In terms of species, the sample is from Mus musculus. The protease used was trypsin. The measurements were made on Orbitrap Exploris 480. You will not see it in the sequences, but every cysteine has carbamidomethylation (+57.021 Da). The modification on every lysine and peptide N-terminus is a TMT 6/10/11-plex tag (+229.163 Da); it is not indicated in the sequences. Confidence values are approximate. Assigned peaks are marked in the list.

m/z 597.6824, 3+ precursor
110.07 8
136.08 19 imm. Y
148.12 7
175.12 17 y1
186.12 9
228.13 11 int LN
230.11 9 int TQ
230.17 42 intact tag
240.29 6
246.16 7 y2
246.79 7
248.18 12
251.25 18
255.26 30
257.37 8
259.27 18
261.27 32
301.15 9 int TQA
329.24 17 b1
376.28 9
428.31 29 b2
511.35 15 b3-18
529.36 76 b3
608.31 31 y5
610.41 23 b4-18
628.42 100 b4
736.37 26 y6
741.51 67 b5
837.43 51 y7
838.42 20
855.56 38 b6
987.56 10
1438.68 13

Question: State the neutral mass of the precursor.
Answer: 1790.025 Da, i.e. (m/z − 1.00728) × 3.

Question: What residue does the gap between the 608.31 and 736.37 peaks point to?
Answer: Gap of 128.06 observed, consistent with residue mass 128.06 for glutamine (Q).

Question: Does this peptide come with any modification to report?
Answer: No, none to report.

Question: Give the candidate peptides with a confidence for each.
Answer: VVTVLNVTQAQYAR
Est. probability: 0.99